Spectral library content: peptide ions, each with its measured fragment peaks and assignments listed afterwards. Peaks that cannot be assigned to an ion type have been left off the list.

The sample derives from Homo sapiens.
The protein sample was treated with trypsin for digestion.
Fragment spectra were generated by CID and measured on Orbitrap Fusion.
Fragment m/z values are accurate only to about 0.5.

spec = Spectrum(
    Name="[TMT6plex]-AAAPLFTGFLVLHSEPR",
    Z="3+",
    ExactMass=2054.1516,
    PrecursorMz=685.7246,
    ms2={272.3: (31, "y2"), 470.8: (54, "b8-H2O^2+"), 479.9: (17, "b8^2+"), 488.3: (19, "y4"), 489.3: (8, "y4 isotope"), 553.3: (44, "b9^2+"), 577.8: (16, "y10^2+"), 600.9: (8, "b10-H2O^2+"), 610.0: (34, "b10^2+"), 625.3: (43, "y5"), 626.5: (8, "y5 isotope"), 738.7: (42, "y6"), 784.3: (39, "b13^2+"), 828.2: (19, "b14^2+"), 837.5: (24, "y7"), 838.5: (12, "y7 isotope"), 883.7: (46, "b15-H2O^2+ or b7-H2O"), 892.6: (100, "b15^2+"), 950.6: (18, "y8"), 958.6: (16, "b8")}
)
Probability: 99%

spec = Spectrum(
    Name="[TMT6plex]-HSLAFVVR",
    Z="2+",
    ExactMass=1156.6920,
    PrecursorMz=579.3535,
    ms2={367.2: (9, "b1"), 454.3: (75, "b2"), 549.2: (10, "b3-H2O"), 567.0: (100, "b3"), 570.4: (68, "prec-H2O^2+"), 638.1: (17, "b4"), 704.5: (9, "y6"), 791.4: (30, "y7"), 884.5: (14, "b6")}
)
Probability: 98%

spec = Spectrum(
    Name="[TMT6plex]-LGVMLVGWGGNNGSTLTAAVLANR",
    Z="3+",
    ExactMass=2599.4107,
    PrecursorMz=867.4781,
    ms2={289.3: (8, "y2"), 360.2: (15, "y3"), 473.2: (63, "y4"), 555.3: (7, "y5-NH3"), 572.3: (25, "y5"), 630.4: (7, "b4"), 643.3: (38, "y6"), 714.4: (31, "y7"), 730.1: (6, "y15^2+"), 743.1: (47, "b13^2+"), 758.4: (10, "y16^2+"), 815.6: (48, "y8"), 842.7: (76, "b6 or y17-H2O^2+"), 851.7: (24, "y17^2+"), 884.7: (23, "b16-H2O^2+"), 899.4: (22, "b7"), 900.5: (9, "b7 isotope"), 928.5: (14, "y9"), 935.2: (13, "b17-H2O^2+"), 944.4: (18, "b17^2+"), 970.6: (65, "b18-H2O^2+"), 979.5: (6, "b18^2+"), 1011.5: (6, "y10-H2O"), 1015.5: (40, "b19^2+"), 1029.6: (13, "y10"), 1055.8: (15, "b20-H2O^2+"), 1064.9: (100, "b20^2+"), 1085.8: (34, "b8"), 1121.3: (36, "b21^2+"), 1156.6: (13, "b22^2+ or y12-NH3"), 1313.8: (6, "b11")}
)
Probability: 99%

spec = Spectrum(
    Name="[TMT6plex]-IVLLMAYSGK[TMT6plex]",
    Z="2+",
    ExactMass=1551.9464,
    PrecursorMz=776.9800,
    ms2={315.2: (10, "a1"), 343.3: (41, "b1"), 376.2: (24, "y1"), 433.3: (23, "y2"), 442.3: (48, "b2"), 520.3: (42, "y3"), 555.3: (71, "b3"), 556.2: (10, "b3 isotope"), 668.4: (100, "b4"), 683.3: (68, "y4"), 754.3: (88, "y5"), 768.1: (34, "prec-H2O^2+"), 799.5: (52, "b5"), 800.5: (13, "b5 isotope"), 870.6: (73, "b6"), 885.6: (98, "y6"), 998.6: (55, "y7"), 1033.6: (20, "b7"), 1034.5: (9, "b7 isotope"), 1111.7: (45, "y8"), 1120.8: (16, "b8"), 1210.8: (51, "y9")}
)
Probability: 99%

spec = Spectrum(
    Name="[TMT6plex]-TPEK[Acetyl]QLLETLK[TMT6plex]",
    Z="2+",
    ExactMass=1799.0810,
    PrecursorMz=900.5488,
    ms2={331.2: (32, "b1"), 376.3: (37, "y1"), 489.4: (17, "y2"), 557.4: (13, "b3"), 590.4: (52, "y3"), 719.4: (48, "y4"), 832.5: (43, "y5"), 855.4: (37, "b5"), 856.3: (19, "b5 isotope"), 891.6: (91, "prec-H2O^2+"), 945.6: (44, "y6"), 968.5: (31, "b6"), 1073.8: (40, "y7"), 1081.7: (30, "b7"), 1210.7: (29, "b8"), 1243.8: (30, "y8"), 1311.8: (14, "b9"), 1406.9: (18, "b10-H2O"), 1424.8: (13, "b10"), 1470.0: (100, "y10"), 1471.0: (20, "y10 isotope")}
)
Probability: 99%